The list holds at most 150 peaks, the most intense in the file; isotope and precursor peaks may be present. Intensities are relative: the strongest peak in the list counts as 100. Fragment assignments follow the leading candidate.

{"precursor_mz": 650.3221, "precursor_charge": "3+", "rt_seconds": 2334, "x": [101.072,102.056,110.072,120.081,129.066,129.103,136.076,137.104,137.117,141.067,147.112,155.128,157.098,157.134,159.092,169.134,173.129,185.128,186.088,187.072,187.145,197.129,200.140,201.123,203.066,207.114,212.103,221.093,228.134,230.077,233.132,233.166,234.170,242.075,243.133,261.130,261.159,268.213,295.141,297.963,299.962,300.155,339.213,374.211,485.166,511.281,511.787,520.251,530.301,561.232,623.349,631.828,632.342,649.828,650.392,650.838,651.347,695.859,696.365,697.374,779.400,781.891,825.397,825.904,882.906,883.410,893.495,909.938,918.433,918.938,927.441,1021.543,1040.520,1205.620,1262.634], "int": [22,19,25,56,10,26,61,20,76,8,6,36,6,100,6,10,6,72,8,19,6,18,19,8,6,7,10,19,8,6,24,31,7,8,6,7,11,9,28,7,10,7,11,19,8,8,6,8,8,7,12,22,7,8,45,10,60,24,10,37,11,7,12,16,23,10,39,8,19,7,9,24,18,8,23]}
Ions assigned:
mz,ion
155.13,y1
268.21,y2
530.30,y4
1021.54,y8
511.28,y8++
1205.62,y10
1262.63,y11
631.83,y11++
695.86,y13++
781.89,y15++
825.40,y16++
882.91,y17++
918.43,y18++
185.13,b2
300.16,b3
137.12,y1-H2O
909.94,y18-NH3++
157.13,a2
186.09,internal GAG
230.08,internal GDG
102.06,Imm-E
120.08,Imm-F
511.79,y8++ iso1
696.37,y13++ iso1
825.90,y16++ iso1
883.41,y17++ iso1
918.94,y18++ iso1
What it could be:
1) LADSGDGAGPSPEEK(+8.01)DFLK(+8.01), 0.99
PTMs: a heavy SILAC label on K15 and a heavy SILAC label on K19
Elemental formula: C71[13C]12H129N17[15N]4O32
Precursor mass error: +2.5 ppm
Share of listed intensity explained: 45%
Cleavages seen: 11 of 18
Order taken from the database: G5-D6, G7-A8, P10-S11, P12-K15, D16-F17

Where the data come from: Recorded for this sample: organism: Homo sapiens; hepatitis C virus; strain: Huh7.5; material: cell lysate streptavidin pull-down; extract: biotinylated proteins, streptavidin enrichment, in-gel trypsin digest. Cleaved with trypsin. Fragmentation was carried out by HCD, with Q Exactive as the instrument.